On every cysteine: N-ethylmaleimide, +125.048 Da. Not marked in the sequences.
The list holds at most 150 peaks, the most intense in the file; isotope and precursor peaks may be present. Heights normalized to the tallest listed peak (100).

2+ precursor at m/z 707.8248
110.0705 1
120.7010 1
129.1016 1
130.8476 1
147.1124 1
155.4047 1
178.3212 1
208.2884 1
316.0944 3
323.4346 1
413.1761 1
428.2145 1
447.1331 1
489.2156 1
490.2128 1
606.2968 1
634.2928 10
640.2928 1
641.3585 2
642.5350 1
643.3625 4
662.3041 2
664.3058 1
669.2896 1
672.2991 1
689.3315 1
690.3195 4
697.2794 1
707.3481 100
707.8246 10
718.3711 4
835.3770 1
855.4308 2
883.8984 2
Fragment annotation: 110.0705 (imm. H) | 129.1016 (y1-H2O) | 147.1124 (y1) | 316.0944 (b2) | 428.2145 (y8(2+)) | 447.1331 (b3) | 664.3058 (y11(2+)) | 697.2794 (b5) | 707.8246 (precursor(2+)) | 718.3711 (y7) | 855.4308 (y8)
Top hit: SCMIHPSSVNSK (99%)
Chemical formula: C58H95N17O20S2
Intensity explained: 16%
Bond coverage: 6 of 11
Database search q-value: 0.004

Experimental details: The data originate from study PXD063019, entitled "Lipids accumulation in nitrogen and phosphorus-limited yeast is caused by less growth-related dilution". Species listed for the study: Yarrowia lipolytica and Rhodotorula toruloides. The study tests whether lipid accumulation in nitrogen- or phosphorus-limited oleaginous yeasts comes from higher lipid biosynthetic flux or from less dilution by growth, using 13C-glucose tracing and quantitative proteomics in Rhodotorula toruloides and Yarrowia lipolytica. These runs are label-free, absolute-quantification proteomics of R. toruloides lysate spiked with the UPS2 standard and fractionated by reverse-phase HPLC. Sample details: strain: IFO0880; material: cells; method: label-free data-dependent acquisition, Orbitrap Fusion Lumos. Protein cleavage by trypsin. The method of fragmentation was HCD.